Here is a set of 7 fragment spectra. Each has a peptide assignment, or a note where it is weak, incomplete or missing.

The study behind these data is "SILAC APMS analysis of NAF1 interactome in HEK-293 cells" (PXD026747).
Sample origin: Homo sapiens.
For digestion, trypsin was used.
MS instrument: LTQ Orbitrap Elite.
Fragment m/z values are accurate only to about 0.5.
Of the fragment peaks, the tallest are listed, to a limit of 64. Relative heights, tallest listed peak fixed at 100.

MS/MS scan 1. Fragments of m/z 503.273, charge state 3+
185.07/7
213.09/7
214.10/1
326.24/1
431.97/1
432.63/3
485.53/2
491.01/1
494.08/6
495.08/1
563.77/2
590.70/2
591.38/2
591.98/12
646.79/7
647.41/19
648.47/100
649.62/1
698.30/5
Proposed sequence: IVIGYQSHADTATK[+4.0251] (confidence 90%)
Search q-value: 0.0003
Precursor neutral mass: 1506.797 Da
Explained peaks:
185.07/7 "a2"
213.09/7 "b2"
214.10/1 "unknown"
326.24/1 "unknown"
431.97/1 "unknown"
432.63/3 "y12 3+"
485.53/2 "unknown"
491.01/1 "unknown"
494.08/6 "unknown"
495.08/1 "unknown"
563.77/2 "unknown"
590.70/2 "unknown"
591.38/2 "unknown"
591.98/12 "y11 2+"
646.79/7 "unknown"
647.41/19 "unknown"
648.47/100 "y12 2+"
649.62/1 "unknown"
698.30/5 "y13 2+"

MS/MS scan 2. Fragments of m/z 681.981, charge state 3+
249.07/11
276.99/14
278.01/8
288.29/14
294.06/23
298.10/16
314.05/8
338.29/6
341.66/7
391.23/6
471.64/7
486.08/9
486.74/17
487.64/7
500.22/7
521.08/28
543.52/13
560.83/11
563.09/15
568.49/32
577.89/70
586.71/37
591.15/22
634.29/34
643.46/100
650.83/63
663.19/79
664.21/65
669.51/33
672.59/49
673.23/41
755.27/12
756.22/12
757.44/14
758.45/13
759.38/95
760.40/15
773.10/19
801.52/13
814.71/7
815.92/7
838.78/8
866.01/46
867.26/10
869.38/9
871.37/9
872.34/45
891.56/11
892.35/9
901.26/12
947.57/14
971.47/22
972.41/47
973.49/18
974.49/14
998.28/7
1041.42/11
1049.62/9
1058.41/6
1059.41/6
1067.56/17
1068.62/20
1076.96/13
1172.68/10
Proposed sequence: THTDTESEASILGDSGEYK[+4.0251] (confidence 99%)
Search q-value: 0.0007
Precursor neutral mass: 2042.921 Da
Explained peaks:
249.07/11 "unknown"
276.99/14 "unknown"
278.01/8 "unknown"
288.29/14 "unknown"
294.06/23 "unknown"
298.10/16 "unknown"
314.05/8 "y2"
338.29/6 "unknown"
341.66/7 "unknown"
391.23/6 "unknown"
471.64/7 "unknown"
486.08/9 "unknown"
486.74/17 "b9 2+"
487.64/7 "unknown"
500.22/7 "y4"
521.08/28 "unknown"
543.52/13 "unknown"
560.83/11 "unknown"
563.09/15 "unknown"
568.49/32 "unknown"
577.89/70 "unknown"
586.71/37 "b11 2+"
591.15/22 "unknown"
634.29/34 "b12-H2O 2+"
643.46/100 "b12 2+"
650.83/63 "unknown"
663.19/79 "unknown"
664.21/65 "unknown"
669.51/33 "unknown"
672.59/49 "unknown"
673.23/41 "unknown"
755.27/12 "unknown"
756.22/12 "unknown"
757.44/14 "unknown"
758.45/13 "unknown"
759.38/95 "y7"
760.40/15 "y7 isotope"
773.10/19 "b15 2+"
801.52/13 "b16 2+"
814.71/7 "unknown"
815.92/7 "unknown"
838.78/8 "unknown"
866.01/46 "b17 2+"
867.26/10 "unknown"
869.38/9 "unknown"
871.37/9 "unknown"
872.34/45 "y8"
891.56/11 "unknown"
892.35/9 "unknown"
901.26/12 "b8"
947.57/14 "b18 2+"
971.47/22 "unknown"
972.41/47 "b9 or y18 2+"
973.49/18 "unknown"
974.49/14 "unknown"
998.28/7 "unknown"
1041.42/11 "b10-H2O"
1049.62/9 "unknown"
1058.41/6 "unknown"
1059.41/6 "b10"
1067.56/17 "unknown"
1068.62/20 "unknown"
1076.96/13 "unknown"
1172.68/10 "b11"

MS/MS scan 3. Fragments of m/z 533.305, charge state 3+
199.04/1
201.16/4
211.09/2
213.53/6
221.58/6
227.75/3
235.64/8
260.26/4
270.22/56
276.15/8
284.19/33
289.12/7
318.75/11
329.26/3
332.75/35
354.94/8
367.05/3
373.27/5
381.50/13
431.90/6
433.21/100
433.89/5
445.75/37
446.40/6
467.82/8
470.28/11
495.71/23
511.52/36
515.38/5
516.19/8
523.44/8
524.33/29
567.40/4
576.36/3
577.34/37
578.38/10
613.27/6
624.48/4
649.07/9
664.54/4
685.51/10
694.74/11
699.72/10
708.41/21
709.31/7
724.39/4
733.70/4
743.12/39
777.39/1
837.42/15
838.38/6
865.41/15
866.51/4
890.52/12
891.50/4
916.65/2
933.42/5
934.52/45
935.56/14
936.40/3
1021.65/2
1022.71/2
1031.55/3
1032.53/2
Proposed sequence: LPR[+6.0201]PPPPEMPESLK[+4.0251] (confidence 99%)
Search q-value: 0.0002
Precursor neutral mass: 1596.893 Da
Explained peaks:
199.04/1 "unknown"
201.16/4 "unknown"
211.09/2 "b2"
213.53/6 "unknown"
221.58/6 "unknown"
227.75/3 "unknown"
235.64/8 "b4 2+"
260.26/4 "unknown"
270.22/56 "unknown"
276.15/8 "unknown"
284.19/33 "b5 2+"
289.12/7 "unknown"
318.75/11 "unknown"
329.26/3 "unknown"
332.75/35 "b6 2+"
354.94/8 "unknown"
367.05/3 "unknown"
373.27/5 "b3"
381.50/13 "b7 2+"
431.90/6 "unknown"
433.21/100 "unknown"
433.89/5 "unknown"
445.75/37 "b8 2+"
446.40/6 "unknown"
467.82/8 "y8 2+"
470.28/11 "b4"
495.71/23 "y13 3+"
511.52/36 "b9 2+"
515.38/5 "unknown"
516.19/8 "y9 2+"
523.44/8 "unknown"
524.33/29 "unknown"
567.40/4 "b5"
576.36/3 "unknown"
577.34/37 "y5"
578.38/10 "y5 isotope"
613.27/6 "y11 2+"
624.48/4 "b11 2+"
649.07/9 "unknown"
664.54/4 "b6"
685.51/10 "y12-H2O 2+"
694.74/11 "y12 2+"
699.72/10 "unknown"
708.41/21 "y6"
709.31/7 "y6 isotope"
724.39/4 "b13 2+"
733.70/4 "unknown"
743.12/39 "y13 2+"
777.39/1 "unknown"
837.42/15 "y7"
838.38/6 "y7 isotope"
865.41/15 "unknown"
866.51/4 "unknown"
890.52/12 "b8"
891.50/4 "b8 isotope"
916.65/2 "unknown"
933.42/5 "unknown"
934.52/45 "y8"
935.56/14 "y8 isotope"
936.40/3 "unknown"
1021.65/2 "b9"
1022.71/2 "b9 isotope"
1031.55/3 "y9"
1032.53/2 "y9 isotope"

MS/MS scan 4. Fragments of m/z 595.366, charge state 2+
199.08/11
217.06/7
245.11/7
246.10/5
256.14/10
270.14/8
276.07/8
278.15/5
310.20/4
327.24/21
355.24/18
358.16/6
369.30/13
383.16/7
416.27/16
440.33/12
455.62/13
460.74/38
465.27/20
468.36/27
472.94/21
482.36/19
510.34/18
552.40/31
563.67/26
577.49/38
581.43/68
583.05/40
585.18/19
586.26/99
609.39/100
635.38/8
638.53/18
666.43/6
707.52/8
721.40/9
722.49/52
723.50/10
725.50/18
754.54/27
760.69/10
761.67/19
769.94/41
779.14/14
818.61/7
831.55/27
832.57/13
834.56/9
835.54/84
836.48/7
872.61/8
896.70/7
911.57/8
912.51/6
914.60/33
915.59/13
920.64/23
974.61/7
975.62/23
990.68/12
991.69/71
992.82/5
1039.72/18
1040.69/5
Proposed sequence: VVGVLLGSWQK[+4.0251] (confidence 99%)
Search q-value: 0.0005
Precursor neutral mass: 1188.717 Da
Explained peaks:
199.08/11 "b2"
217.06/7 "unknown"
245.11/7 "unknown"
246.10/5 "unknown"
256.14/10 "b3"
270.14/8 "unknown"
276.07/8 "unknown"
278.15/5 "unknown"
310.20/4 "unknown"
327.24/21 "a4"
355.24/18 "b4"
358.16/6 "unknown"
369.30/13 "unknown"
383.16/7 "unknown"
416.27/16 "unknown"
440.33/12 "a5"
455.62/13 "unknown"
460.74/38 "unknown"
465.27/20 "y3"
468.36/27 "b5"
472.94/21 "unknown"
482.36/19 "unknown"
510.34/18 "unknown"
552.40/31 "y4"
563.67/26 "unknown"
577.49/38 "unknown"
581.43/68 "b6"
583.05/40 "unknown"
585.18/19 "unknown"
586.26/99 "precursor-H2O 2+"
609.39/100 "y5"
635.38/8 "unknown"
638.53/18 "b7"
666.43/6 "unknown"
707.52/8 "b8-H2O"
721.40/9 "unknown"
722.49/52 "y6"
723.50/10 "y6 isotope"
725.50/18 "b8"
754.54/27 "unknown"
760.69/10 "unknown"
761.67/19 "unknown"
769.94/41 "unknown"
779.14/14 "unknown"
818.61/7 "y7-NH3"
831.55/27 "unknown"
832.57/13 "unknown"
834.56/9 "unknown"
835.54/84 "y7"
836.48/7 "y7 isotope"
872.61/8 "unknown"
896.70/7 "unknown"
911.57/8 "b9"
912.51/6 "unknown"
914.60/33 "unknown"
915.59/13 "unknown"
920.64/23 "unknown"
974.61/7 "y9-NH3"
975.62/23 "unknown"
990.68/12 "unknown"
991.69/71 "y9"
992.82/5 "y9 isotope"
1039.72/18 "b10"
1040.69/5 "b10 isotope"

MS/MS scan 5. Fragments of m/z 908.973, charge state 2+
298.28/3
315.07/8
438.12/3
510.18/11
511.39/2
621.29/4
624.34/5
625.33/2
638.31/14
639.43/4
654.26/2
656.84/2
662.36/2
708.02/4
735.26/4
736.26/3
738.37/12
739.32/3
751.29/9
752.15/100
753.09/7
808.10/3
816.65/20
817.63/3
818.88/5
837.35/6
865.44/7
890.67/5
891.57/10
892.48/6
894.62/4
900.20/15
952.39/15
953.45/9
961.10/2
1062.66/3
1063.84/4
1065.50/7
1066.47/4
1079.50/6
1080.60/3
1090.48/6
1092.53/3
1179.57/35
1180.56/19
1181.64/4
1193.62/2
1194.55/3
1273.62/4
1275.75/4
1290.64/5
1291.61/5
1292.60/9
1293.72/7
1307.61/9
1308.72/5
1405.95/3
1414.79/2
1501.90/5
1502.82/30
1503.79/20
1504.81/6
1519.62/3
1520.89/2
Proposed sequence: NAEPLINLDVNNPDFK[+4.0251] (confidence 99%)
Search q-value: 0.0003
Precursor neutral mass: 1815.931 Da
Explained peaks:
298.28/3 "y2"
315.07/8 "b3"
438.12/3 "unknown"
510.18/11 "y4"
511.39/2 "unknown"
621.29/4 "b6-NH3"
624.34/5 "y5"
625.33/2 "y5 isotope"
638.31/14 "b6"
639.43/4 "b6 isotope"
654.26/2 "unknown"
656.84/2 "unknown"
662.36/2 "unknown"
708.02/4 "unknown"
735.26/4 "b7-NH3"
736.26/3 "unknown"
738.37/12 "y6"
739.32/3 "y6 isotope"
751.29/9 "unknown"
752.15/100 "y13 2+ or b7"
753.09/7 "unknown"
808.10/3 "unknown"
816.65/20 "y14 2+"
817.63/3 "unknown"
818.88/5 "unknown"
837.35/6 "y7"
865.44/7 "b8"
890.67/5 "unknown"
891.57/10 "unknown"
892.48/6 "unknown"
894.62/4 "unknown"
900.20/15 "precursor-H2O 2+"
952.39/15 "y8"
953.45/9 "y8 isotope"
961.10/2 "unknown"
1062.66/3 "unknown"
1063.84/4 "unknown"
1065.50/7 "y9"
1066.47/4 "y9 isotope"
1079.50/6 "b10"
1080.60/3 "b10 isotope"
1090.48/6 "unknown"
1092.53/3 "unknown"
1179.57/35 "y10"
1180.56/19 "y10 isotope"
1181.64/4 "unknown"
1193.62/2 "b11"
1194.55/3 "unknown"
1273.62/4 "unknown"
1275.75/4 "unknown"
1290.64/5 "b12-NH3"
1291.61/5 "unknown"
1292.60/9 "y11"
1293.72/7 "y11 isotope"
1307.61/9 "b12"
1308.72/5 "b12 isotope"
1405.95/3 "unknown"
1414.79/2 "unknown"
1501.90/5 "unknown"
1502.82/30 "y13"
1503.79/20 "y13 isotope"
1504.81/6 "unknown"
1519.62/3 "b14"
1520.89/2 "unknown"

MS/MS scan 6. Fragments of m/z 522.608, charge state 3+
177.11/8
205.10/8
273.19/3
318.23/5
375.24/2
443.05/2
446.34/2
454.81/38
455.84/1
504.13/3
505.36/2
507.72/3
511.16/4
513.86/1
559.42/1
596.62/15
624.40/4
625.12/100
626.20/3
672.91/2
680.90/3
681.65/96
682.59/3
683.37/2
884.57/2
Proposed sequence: GFLGC[+57.0215]FPDIIGTHK[+4.0251] (confidence 99%)
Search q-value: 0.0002
Precursor neutral mass: 1564.802 Da
Explained peaks:
177.11/8 "a2"
205.10/8 "b2"
273.19/3 "unknown"
318.23/5 "b3"
375.24/2 "b4"
443.05/2 "unknown"
446.34/2 "y4"
454.81/38 "y12 3+"
455.84/1 "unknown"
504.13/3 "unknown"
505.36/2 "unknown"
507.72/3 "unknown"
511.16/4 "unknown"
513.86/1 "unknown"
559.42/1 "y5"
596.62/15 "y10 2+"
624.40/4 "unknown"
625.12/100 "y11 2+"
626.20/3 "unknown"
672.91/2 "unknown"
680.90/3 "unknown"
681.65/96 "y12 2+"
682.59/3 "unknown"
683.37/2 "unknown"
884.57/2 "y8"

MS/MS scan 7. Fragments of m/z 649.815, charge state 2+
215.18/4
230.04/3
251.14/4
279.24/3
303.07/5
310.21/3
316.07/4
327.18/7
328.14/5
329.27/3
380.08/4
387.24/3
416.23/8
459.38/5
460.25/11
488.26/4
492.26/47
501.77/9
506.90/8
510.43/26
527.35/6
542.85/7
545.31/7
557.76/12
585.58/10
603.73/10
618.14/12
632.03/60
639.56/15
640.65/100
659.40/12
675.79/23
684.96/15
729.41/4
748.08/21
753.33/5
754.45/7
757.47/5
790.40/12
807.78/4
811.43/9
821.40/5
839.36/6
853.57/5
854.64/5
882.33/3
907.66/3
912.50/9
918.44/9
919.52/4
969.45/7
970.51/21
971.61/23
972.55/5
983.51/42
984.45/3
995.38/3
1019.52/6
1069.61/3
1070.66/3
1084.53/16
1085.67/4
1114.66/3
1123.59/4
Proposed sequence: TLGDTGFM[+15.9949]PPDK[+4.0251] (confidence 55%)
Precursor neutral mass: 1297.615 Da
Explained peaks:
215.18/4 "b2"
230.04/3 "unknown"
251.14/4 "unknown"
279.24/3 "unknown"
303.07/5 "unknown"
310.21/3 "unknown"
316.07/4 "unknown"
327.18/7 "unknown"
328.14/5 "unknown"
329.27/3 "unknown"
380.08/4 "unknown"
387.24/3 "b4"
416.23/8 "unknown"
459.38/5 "unknown"
460.25/11 "y4"
488.26/4 "b5"
492.26/47 "unknown"
501.77/9 "unknown"
506.90/8 "unknown"
510.43/26 "unknown"
527.35/6 "b6-H2O"
542.85/7 "y10 2+"
545.31/7 "b6"
557.76/12 "unknown"
585.58/10 "unknown"
603.73/10 "unknown"
618.14/12 "unknown"
632.03/60 "unknown"
639.56/15 "unknown"
640.65/100 "precursor-H2O 2+"
659.40/12 "unknown"
675.79/23 "unknown"
684.96/15 "unknown"
729.41/4 "unknown"
748.08/21 "unknown"
753.33/5 "unknown"
754.45/7 "y6"
757.47/5 "unknown"
790.40/12 "unknown"
807.78/4 "unknown"
811.43/9 "y7"
821.40/5 "b8-H2O"
839.36/6 "b8"
853.57/5 "unknown"
854.64/5 "unknown"
882.33/3 "unknown"
907.66/3 "unknown"
912.50/9 "y8"
918.44/9 "b9-H2O"
919.52/4 "b9-H2O isotope"
969.45/7 "unknown"
970.51/21 "unknown"
971.61/23 "unknown"
972.55/5 "unknown"
983.51/42 "unknown"
984.45/3 "unknown"
995.38/3 "unknown"
1019.52/6 "unknown"
1069.61/3 "unknown"
1070.66/3 "unknown"
1084.53/16 "y10"
1085.67/4 "y10 isotope"
1114.66/3 "unknown"
1123.59/4 "unknown"